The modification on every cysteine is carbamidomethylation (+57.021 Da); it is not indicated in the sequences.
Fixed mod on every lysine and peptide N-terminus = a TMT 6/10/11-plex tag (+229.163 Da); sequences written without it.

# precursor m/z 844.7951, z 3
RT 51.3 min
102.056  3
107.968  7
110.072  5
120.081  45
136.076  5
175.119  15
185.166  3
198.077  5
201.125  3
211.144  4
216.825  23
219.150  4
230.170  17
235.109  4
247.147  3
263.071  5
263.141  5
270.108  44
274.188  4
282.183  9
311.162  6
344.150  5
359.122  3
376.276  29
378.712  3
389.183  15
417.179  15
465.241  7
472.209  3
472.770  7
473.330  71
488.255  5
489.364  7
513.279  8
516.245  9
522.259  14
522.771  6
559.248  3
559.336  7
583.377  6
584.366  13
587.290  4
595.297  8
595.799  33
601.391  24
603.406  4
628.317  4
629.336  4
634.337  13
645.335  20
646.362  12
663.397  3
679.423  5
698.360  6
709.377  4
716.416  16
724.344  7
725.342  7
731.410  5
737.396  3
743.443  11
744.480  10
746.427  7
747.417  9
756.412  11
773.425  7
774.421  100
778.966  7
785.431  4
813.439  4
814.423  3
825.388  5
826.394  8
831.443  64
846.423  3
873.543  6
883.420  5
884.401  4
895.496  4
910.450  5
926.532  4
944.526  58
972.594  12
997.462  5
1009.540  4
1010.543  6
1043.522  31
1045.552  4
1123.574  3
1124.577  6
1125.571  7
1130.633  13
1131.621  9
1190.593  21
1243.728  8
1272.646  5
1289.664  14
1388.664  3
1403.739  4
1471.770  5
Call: ESLSQPGDFVLSVLN[+0.9840]DQPK
Match confidence: 0.99
Other possibilities: -
Modified residues: deamidation on N15
Formula: C107[13C]8H184N24[15N]2O37
Calculated mass: 2531.3525 Da
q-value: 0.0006
From protein: Tyrosine-protein phosphatase non-receptor type 6 (Ptpn6, P81718)
Residues: 139-157
Residues the ladder does not order: E1-L3, P6-D8, S12-V13
Fragment matches:
102.056 imm. E
120.081 imm. F
201.125 SL internal
219.150 FV-CO internal
230.170 tag ion
247.147 FV internal
270.108 PGD internal
359.122 N[+0.9840]DQ internal
376.276 y1
417.179 PGDF internal
472.209 LN[+0.9840]DQ internal
472.770 y6 2+
473.330 y2
516.245 PGDFV internal
559.336 b3
583.377 y3-H2O
584.366 y3-NH3
601.391 y3
629.336 PGDFVL internal
646.362 b4
716.416 y4
746.427 a5
756.412 b5-H2O
774.421 b5
813.439 y5-H2O
814.423 y5-NH3
831.443 y5
944.526 y6
1043.522 b8
1130.633 y8
1190.593 b9
1243.728 y9
1272.646 b10-NH3
1289.664 b10
1471.770 b12-H2O

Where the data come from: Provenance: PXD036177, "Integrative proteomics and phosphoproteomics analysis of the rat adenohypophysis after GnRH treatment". The sample is from Rattus norvegicus. The sample: material: adenohypophysis; multiplexed conditions: negative control and GnRH (gonadorelin) treated. The enzyme used for digestion was trypsin. The instrument in this experiment was Q Exactive HF; ions were fragmented by HCD.